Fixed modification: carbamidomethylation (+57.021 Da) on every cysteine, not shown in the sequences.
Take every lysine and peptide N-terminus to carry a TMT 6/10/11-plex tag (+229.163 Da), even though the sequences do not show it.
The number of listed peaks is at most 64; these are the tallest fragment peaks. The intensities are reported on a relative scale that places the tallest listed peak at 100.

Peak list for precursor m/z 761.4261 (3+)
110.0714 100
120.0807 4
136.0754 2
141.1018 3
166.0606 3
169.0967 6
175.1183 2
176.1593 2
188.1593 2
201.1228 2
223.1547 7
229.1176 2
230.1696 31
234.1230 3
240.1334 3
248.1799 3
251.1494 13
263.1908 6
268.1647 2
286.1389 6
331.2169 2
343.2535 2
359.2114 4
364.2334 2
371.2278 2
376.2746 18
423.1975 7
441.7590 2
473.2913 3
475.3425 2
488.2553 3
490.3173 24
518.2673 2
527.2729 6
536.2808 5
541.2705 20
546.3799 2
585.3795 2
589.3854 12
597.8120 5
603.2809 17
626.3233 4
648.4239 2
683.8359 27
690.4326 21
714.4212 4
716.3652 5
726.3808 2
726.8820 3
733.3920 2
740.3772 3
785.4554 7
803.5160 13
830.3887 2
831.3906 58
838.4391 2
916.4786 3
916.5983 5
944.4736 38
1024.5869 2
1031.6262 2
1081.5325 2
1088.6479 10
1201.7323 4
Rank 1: EEDIDLHLGDILTVNK
Assignment confidence: firm, 99%
Also possible: none in contention
PTMs: only the fixed ones | Chemical formula: C95[13C]8H170N22[15N]2O33 | Calculated monoisotopic mass: 2281.2571 Da | Mass error: -0.3 ppm | Cleavages seen: 15 of 15 | Protein match: Phosphatidylinositol 3-kinase regulatory subunit alpha (Pik3r1, P26450) | Position in protein: 19-34 | Organism: Mus musculus | Precursor neutral mass: 2281.256 Da | Order taken from the database: none
Assignments:
110.07: H immonium
201.12: internal TV
223.15: internal LH-CO
229.12: internal DI
230.17: intact tag
251.15: internal LH
286.14: internal LGD
331.22: a1
359.21: b1
364.23: internal LHL
376.27: y1
423.20: internal HLGD
473.29: y2-NH3
488.26: b2
490.32: y2
541.27: b7 2+
589.39: y3
597.81: b8 2+
603.28: b3
626.32: b9 2+
683.84: b10 2+
690.43: y4
716.37: b4
740.38: b11 2+
803.52: y5
831.39: b5
838.44: b13-H2O 2+
916.48: a6
916.60: y6
944.47: b6
1031.63: y7
1081.53: b7
1088.65: y8
1201.73: y9

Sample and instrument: Source organism: Mus musculus. Conditions of this sample: material: CD4+ T cell blasts; extract: streptavidin affinity purification; mixed: p110δ-AviTag vs control pull-down, unstimulated vs TCR-stimulated. Enzyme used for proteolysis: trypsin. Instrument = Q Exactive Plus; fragmentation = HCD.